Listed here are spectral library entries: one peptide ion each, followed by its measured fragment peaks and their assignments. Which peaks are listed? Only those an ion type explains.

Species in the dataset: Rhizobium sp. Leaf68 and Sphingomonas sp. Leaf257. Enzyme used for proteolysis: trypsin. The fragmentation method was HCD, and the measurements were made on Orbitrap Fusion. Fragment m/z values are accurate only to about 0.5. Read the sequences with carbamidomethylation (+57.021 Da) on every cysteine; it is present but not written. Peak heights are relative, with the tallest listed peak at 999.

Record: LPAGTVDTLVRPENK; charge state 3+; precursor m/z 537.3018
"129.16","98" "y1-18"
"183.10","124" "a2"
"211.04","102" "b2"
"261.14","96" "y2"
"282.18","82" "b3"
"311.24","40" "a4"
"478.90","151" "y8^2+"
"487.42","97" "y4"
"499.71","999" "y14^3+"
"585.98","86" "y10^2+"
"610.80","45" "b12^2+"
"636.40","87" "y11^2+ or b7-18"
"643.40","122" "y5"
"655.90","52" "y12-18^2+"
"665.01","447" "y12^2+"
"691.56","112" "y13-18^2+"
"700.49","486" "y13^2+"
"742.40","148" "y6"
"743.42","42" "y6 13C"
"748.74","134" "y14^2+"
"956.58","90" "y8"
"1071.60","113" "y9"
Estimated confidence: very strong

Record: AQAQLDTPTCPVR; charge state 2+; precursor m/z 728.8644
"175.11","180" "y1"
"183.11","309" "b2-17"
"200.07","999" "b2"
"271.19","329" "b3"
"371.28","240" "y3"
"382.19","71" "b4-17"
"399.21","170" "b4"
"406.95","84" "y7-18^2+"
"484.26","87" "a5"
"494.30","57" "b5-18"
"495.32","61" "b5-17"
"512.39","117" "b5"
"514.32","57" "y4-17"
"531.36","91" "y4"
"584.83","188" "y10-18^2+"
"620.52","82" "y11-18^2+"
"627.47","86" "b6"
"632.30","67" "y5"
"684.49","99" "y12-18^2+"
"710.46","75" "b7-18"
"711.44","124" "y6-18 or b7-17"
"830.48","572" "y7"
"831.46","165" "y7 13C"
"927.44","86" "y8-18"
"945.51","599" "y8"
"946.50","144" "y8 13C"
"1040.55","51" "y9-18"
"1058.54","369" "y9"
"1059.48","91" "y9 13C"
Estimated confidence: very strong

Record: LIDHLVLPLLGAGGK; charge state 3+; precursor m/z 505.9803
"129.13","134" "y1-18"
"147.12","124" "y1"
"199.19","78" "a2"
"204.17","87" "y2"
"227.21","63" "b2"
"261.17","294" "y3"
"324.21","58" "b3-18"
"332.27","428" "y4"
"356.74","616" "y8^2+"
"389.18","999" "y5"
"390.13","107" "y5 13C"
"451.18","192" "b8^2+"
"479.31","212" "b4"
"484.22","63" "y6-18"
"502.32","991" "y6"
"503.26","123" "y6 13C"
"564.32","157" "b10^2+ or a5"
"592.37","483" "b5"
"593.36","77" "b5 13C"
"615.39","355" "y7"
"616.46","61" "y7 13C"
"663.43","182" "a6"
"691.45","980" "b6"
"692.48","142" "b6 13C"
"712.48","777" "y8"
"713.44","151" "y8 13C"
"804.51","576" "b7"
"805.49","104" "b7 13C"
"1014.57","92" "b9"
Estimated confidence: very strong

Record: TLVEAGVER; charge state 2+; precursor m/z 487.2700
"175.11","81" "y1"
"187.19","999" "a2"
"197.15","45" "b2-18"
"215.17","619" "b2"
"296.19","22" "b3-18"
"304.18","24" "y2"
"314.22","45" "b3"
"460.28","178" "y4"
"461.19","17" "y4 13C"
"478.34","109" "prec-18^2+"
"531.32","438" "y5"
"532.33","35" "y5 13C"
"642.35","63" "y6-18"
"660.38","541" "y6"
"661.39","62" "y6 13C"
"759.42","711" "y7"
"760.38","121" "y7 13C"
Estimated confidence: very strong